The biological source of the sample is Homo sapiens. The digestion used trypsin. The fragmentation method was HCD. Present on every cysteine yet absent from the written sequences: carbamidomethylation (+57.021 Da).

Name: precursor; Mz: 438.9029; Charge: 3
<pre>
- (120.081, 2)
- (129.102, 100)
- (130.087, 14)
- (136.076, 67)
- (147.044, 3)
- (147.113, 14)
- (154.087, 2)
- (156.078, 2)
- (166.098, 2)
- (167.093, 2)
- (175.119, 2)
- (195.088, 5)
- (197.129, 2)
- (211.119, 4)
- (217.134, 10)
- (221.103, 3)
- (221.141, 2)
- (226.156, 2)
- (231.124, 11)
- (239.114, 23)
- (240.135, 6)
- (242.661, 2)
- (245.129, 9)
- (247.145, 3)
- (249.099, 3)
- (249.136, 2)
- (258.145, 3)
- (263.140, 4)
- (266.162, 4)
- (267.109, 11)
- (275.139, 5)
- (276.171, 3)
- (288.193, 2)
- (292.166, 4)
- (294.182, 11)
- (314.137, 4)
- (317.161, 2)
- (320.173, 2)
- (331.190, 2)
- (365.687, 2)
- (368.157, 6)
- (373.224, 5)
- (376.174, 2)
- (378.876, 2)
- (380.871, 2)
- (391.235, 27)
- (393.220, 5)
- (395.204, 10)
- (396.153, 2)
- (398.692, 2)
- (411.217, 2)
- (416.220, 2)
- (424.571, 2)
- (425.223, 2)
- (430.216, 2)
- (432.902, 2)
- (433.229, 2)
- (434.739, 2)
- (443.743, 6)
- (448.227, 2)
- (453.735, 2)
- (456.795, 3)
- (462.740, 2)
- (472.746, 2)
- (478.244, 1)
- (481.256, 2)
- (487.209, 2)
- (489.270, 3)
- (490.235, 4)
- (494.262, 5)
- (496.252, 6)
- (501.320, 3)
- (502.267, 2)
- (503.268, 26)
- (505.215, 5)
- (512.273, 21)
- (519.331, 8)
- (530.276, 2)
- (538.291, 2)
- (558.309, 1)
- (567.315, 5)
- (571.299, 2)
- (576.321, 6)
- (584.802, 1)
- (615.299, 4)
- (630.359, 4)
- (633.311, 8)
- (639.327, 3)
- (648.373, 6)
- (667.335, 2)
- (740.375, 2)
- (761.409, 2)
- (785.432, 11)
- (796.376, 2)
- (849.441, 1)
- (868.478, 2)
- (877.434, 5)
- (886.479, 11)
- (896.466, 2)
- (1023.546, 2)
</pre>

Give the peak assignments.
147.113 [y(1) +K] | 294.182 [y(2) +F] | 391.235 [y(3) +P] | 519.331 [y(4) +K] | 648.373 [y(5) +E] | 785.432 [y(6) +H] | 393.220 [y(6)++] | 886.479 [y(7) +T] | 443.743 [y(7)++] | 1023.546 [y(8) +H] | 512.273 [y(8)++] | 576.321 [y(9)++ +K] | 292.166 [b(2) +YK] | 530.276 [b(4) +HT] | 667.335 [b(5) +H] | 796.376 [b(6) +E] | 398.692 [b(6)++] | 462.740 [b(7)++ +K] | 584.802 [b(9)++ +PF] | 129.102 [y(1)-H2O] | 130.087 [y(1)-NH3] | 276.171 [y(2)-H2O] | 373.224 [y(3)-H2O] | 501.320 [y(4)-H2O] | 630.359 [y(5)-H2O] | 868.478 [y(7)-H2O] | 434.739 [y(7)-H2O++] | 503.268 [y(8)-H2O++] | 567.315 [y(9)-H2O++] | 275.139 [b(2)-NH3] | 411.217 [b(3)-H2O] | 453.735 [b(7)-H2O++] | 432.902 [prec-H2O+++] | 433.229 [prec-NH3+++] | 211.119 [int(HT-CO)] | 217.134 [int(PF-CO)] | 221.103 [int(HT-H2O)] | 226.156 [int(KP)] | 239.114 [int(HT)] | 240.135 [int(EK-H2O)] | 245.129 [int(PF)] | 249.099 [int(HE-H2O)] | 258.145 [int(EK)] | 266.162 [int(KH)] | 267.109 [int(HE)] | 368.157 [int(THE)] | 376.174 [int(HTH)] | 395.204 [int(HEK)] | 496.252 [int(THEK)] | 502.267 [int(EKPF)] | 505.215 [int(HTHE)] | 120.081 [immonium F] | 136.076 [immonium Y]

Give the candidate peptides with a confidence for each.
YKHTHEKPFK
Chance of being right: 0.99

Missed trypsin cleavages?
The chain stayed uncut after K2, which makes 1.

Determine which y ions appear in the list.
y1, y2, y3, y4, y5, y6, y7, y8 and y9.